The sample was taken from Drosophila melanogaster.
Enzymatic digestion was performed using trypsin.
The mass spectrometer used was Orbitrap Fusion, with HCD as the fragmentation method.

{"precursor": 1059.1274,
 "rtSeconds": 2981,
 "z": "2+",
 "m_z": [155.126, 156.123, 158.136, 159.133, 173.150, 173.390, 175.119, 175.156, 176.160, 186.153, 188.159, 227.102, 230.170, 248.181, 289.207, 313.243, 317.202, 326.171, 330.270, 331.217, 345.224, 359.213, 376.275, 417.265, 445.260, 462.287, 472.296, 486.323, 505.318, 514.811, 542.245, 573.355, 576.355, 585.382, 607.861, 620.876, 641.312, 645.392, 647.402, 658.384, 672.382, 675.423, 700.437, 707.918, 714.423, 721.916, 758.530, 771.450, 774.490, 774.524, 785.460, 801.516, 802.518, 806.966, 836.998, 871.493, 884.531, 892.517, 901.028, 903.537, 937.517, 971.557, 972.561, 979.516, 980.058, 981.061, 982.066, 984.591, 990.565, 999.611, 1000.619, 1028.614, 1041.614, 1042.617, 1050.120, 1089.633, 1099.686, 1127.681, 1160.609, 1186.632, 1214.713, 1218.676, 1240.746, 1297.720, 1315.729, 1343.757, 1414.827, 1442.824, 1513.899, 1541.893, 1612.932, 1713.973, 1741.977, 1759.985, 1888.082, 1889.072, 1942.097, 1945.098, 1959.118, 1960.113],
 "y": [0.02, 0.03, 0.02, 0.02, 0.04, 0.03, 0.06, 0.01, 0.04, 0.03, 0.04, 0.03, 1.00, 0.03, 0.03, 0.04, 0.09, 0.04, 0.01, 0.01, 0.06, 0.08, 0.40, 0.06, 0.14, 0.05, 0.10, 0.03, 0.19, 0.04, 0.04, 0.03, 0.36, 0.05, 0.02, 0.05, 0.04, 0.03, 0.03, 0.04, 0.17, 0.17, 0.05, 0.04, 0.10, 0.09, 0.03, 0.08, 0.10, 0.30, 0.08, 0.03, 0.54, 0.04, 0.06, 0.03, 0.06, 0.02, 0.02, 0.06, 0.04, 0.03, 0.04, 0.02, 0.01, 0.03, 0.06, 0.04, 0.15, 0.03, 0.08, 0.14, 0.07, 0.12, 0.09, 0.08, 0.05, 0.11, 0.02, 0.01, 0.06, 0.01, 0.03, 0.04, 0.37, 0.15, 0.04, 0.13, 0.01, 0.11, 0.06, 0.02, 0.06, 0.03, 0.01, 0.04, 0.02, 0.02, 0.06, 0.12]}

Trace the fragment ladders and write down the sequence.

The neutral mass calculated from the precursor m/z 1059.1274 and charge 2+ is 2116.240 Da.

With water plus a proton (19.018) as the starting point, the y ladder from the C-terminus reads:
y1 376.275: +357.257 = K(+229.16)
y2 505.318: +129.043 = E
y3 576.355: +71.037 = A
y4 675.423: +99.068 = V
y5 774.490: +99.067 = V
y6 903.537: +129.047 = E
y7 990.565: +87.028 = S
y8 1089.633: +99.068 = V
y9 1218.676: +129.043 = E
y10 1315.729: +97.053 = P
Difference between MH+ and the last y ion: 801.52 = a gap, left open

b ions: N-terminus first, starting mass one proton (1.007):
b1 317.202: +316.195 = S with the terminal +229.16
b2 445.260: +128.058 = Q
b3 802.518: +357.258 = K(+229.16)
b5 1028.614: +226.096 = a gap, perhaps E + P
b6 1127.681: +99.067 = V
b7 1214.713: +87.032 = S
b8 1343.757: +129.044 = E
b9 1442.824: +99.067 = V
b10 1541.893: +99.069 = V
b11 1612.932: +71.039 = A
b12 1741.977: +129.045 = E
The last b ion falls 357.26 short of MH+ minus water, which corresponds to K(+229.16)

The peptide in the match is (tmt)-SQK(tmt)PEVSEVVAEK(tmt), at 2116.235 Da by calculation.

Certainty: confident
Peak assignments: [(227.102, "int(PE)"), (230.170, "cleaved tag"), (289.207, "a(1)"), (317.202, "b(1)"), (326.171, "int(PEV)"), (376.275, "y(1)"), (417.265, "a(2)"), (445.260, "b(2)"), (486.323, "int(QK(tmt))"), (505.318, "y(2)"), (542.245, "int(PEVSE)"), (576.355, "y(3)"), (607.861, "b(7)(2+)"), (641.312, "int(PEVSEV)"), (672.382, "b(8)(2+)"), (675.423, "y(4)"), (721.916, "b(9)(2+)"), (771.450, "b(10)(2+)"), (774.490, "y(5)"), (774.524, "a(3)"), (802.518, "b(3)"), (806.966, "b(11)(2+)"), (836.998, "y(11)(2+)"), (871.493, "b(12)(2+)"), (892.517, "y(12)-17(2+)"), (901.028, "y(12)(2+)"), (903.537, "y(6)"), (972.561, "y(7)-18"), (990.565, "y(7)"), (1000.619, "a(5)"), (1028.614, "b(5)"), (1050.120, "parent-18(2+)"), (1089.633, "y(8)"), (1099.686, "a(6)"), (1127.681, "b(6)"), (1214.713, "b(7)"), (1218.676, "y(9)"), (1297.720, "y(10)-18"), (1315.729, "y(10)"), (1343.757, "b(8)"), (1414.827, "a(9)"), (1442.824, "b(9)"), (1513.899, "a(10)"), (1541.893, "b(10)"), (1612.932, "b(11)"), (1713.973, "a(12)"), (1741.977, "b(12)")]